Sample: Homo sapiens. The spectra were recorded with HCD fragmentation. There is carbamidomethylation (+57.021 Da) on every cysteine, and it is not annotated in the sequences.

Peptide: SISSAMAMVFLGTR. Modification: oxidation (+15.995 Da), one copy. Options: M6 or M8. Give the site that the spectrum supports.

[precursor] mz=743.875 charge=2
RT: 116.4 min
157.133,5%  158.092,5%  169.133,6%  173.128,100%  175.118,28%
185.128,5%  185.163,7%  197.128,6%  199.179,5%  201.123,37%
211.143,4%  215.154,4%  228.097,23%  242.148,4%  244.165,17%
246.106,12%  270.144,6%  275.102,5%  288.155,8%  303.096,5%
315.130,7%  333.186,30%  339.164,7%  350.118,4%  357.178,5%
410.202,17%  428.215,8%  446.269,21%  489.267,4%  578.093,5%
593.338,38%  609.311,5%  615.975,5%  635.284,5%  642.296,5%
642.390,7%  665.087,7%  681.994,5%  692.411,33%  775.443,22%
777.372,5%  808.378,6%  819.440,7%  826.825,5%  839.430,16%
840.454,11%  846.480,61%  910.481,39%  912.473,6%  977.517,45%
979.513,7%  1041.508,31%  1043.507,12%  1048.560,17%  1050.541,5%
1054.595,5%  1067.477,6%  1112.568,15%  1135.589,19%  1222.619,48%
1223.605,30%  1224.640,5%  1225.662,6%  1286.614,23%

M8 accounts for y7 at 839.430 and y8 at 910.481, which M6 cannot do. The modification is assigned to M8: SISSAMAM(+15.99)VFLGTR.

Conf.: 99%
Fragment ions: 158.092 y1-NH3, 173.128 a2, 175.118 y1, 201.123 b2, 228.097 int SSA-H2O, 246.106 int SSA, 270.144 b3-H2O, 288.155 b3, 333.186 y3, 350.118 int MAM(+15.99), 357.178 b4-H2O, 428.215 b5-H2O, 446.269 y4, 593.338 y5, 692.411 y6, 775.443 y7-CH4SO, 839.430 y7, 846.480 y8-CH4SO, 910.481 y8, 977.517 y9-CH4SO, 1041.508 y9, 1048.560 y10-CH4SO, 1112.568 y10, 1135.589 y11-CH4SO, 1222.619 y12-CH4SO, 1286.614 y12